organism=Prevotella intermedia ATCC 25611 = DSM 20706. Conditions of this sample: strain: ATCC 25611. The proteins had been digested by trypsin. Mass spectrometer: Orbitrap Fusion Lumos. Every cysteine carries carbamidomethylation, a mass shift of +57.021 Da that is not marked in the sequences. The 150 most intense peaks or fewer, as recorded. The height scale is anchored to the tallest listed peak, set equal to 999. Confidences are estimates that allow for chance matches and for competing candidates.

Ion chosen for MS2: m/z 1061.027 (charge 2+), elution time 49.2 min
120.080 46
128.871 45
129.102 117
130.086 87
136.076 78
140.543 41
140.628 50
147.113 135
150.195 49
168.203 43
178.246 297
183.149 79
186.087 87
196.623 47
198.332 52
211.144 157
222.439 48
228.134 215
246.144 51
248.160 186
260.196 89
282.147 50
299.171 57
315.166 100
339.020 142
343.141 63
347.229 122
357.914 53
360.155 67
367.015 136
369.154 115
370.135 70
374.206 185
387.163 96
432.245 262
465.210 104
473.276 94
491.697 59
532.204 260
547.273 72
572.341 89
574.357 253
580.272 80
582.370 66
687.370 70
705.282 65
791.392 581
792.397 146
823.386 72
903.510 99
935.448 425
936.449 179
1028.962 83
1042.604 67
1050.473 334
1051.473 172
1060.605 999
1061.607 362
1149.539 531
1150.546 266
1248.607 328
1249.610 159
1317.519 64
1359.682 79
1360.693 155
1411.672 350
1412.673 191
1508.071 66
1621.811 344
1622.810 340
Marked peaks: immonium F 120.080; y1-18 129.102; y1-17 130.086; immonium Y 136.076; y1 147.113; internal-PL-28 183.149; internal-NA 186.087; internal-PL 211.144; b2 228.134; y2 260.196; b3-17 282.147; b3 299.171; internal-PFD 360.155; internal-PLY 374.206; y4 432.245; internal-PLYV 473.276; internal-PFDGD 532.204; y5 547.273; internal-PLYVV 572.341; b7-17 580.272; internal-PLYVVD 687.370; y7 791.392; y7 iso1 792.397; y9 935.448; y9 iso1 936.449; y10 1050.473; y10 iso1 1051.473; y11 1149.539; y11 iso1 1150.546; y12 1248.607; y12 iso1 1249.610; y13 1411.672; y13 iso1 1412.673; y15 1621.811; y15 iso1 1622.810
Proposed sequence: INAGGSPLYVVDGSPFDGDIK [99%]
Cleavages seen: 13 of 20 | Peptide ends: one end was not made by the enzyme | Residues whose order the peaks leave open: I1-N2, G4-S6, P7-L8, G13-S14, P15-F16, G18-D19